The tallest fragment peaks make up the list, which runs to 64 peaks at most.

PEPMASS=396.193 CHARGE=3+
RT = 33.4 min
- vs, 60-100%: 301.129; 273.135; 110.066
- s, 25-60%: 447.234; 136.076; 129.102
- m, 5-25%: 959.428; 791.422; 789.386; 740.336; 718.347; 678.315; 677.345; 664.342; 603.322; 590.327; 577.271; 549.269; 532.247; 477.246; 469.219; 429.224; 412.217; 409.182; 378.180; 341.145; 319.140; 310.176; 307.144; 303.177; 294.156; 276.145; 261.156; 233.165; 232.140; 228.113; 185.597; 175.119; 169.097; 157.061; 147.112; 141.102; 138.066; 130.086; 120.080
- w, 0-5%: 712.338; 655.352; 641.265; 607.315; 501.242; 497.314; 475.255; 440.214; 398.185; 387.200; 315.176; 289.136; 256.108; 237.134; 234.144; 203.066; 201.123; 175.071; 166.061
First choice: HYPADGVHYK
Est. probability: 99%
Calculated monoisotopic mass: 1185.5567 Da
Explained intensity: 59%
Cleavages seen: 8 of 9
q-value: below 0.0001
Protein match: NADH dehydrogenase [ubiquinone] 1 beta subcomplex subunit 8, mitochondrial (g.9887, A0A1B6FY37)
Measured neutral mass: 1185.557 Da
Matched peaks: [(301.129, "b2"), (273.135, "a2"), (129.102, "y1-H2O"), (447.234, "y3"), (136.076, "imm Y"), (147.112, "y1"), (310.176, "y2"), (603.322, "y5"), (130.086, "y1-NH3"), (789.386, "y7"), (294.156, "int GVH"), (469.219, "b4"), (409.182, "int DGVH"), (718.347, "y6"), (141.102, "int PA-CO"), (577.271, "int PADGVH"), (169.097, "int PA"), (341.145, "int PADG"), (429.224, "y3-H2O"), (740.336, "b7"), (712.338, "a7"), (440.214, "int PADGV"), (641.265, "b6"), (237.134, "int VH"), (398.185, "b3")]

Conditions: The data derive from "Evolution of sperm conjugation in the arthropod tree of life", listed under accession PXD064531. Conditions of this sample: organism: Cuerna striata; material: spermatostyles (pooled from several males); extract: SDS-PAGE gel slice, in-gel tryptic digest; fraction: gel slice 4. The digestion used trypsin. Instrument used: Orbitrap Fusion Lumos.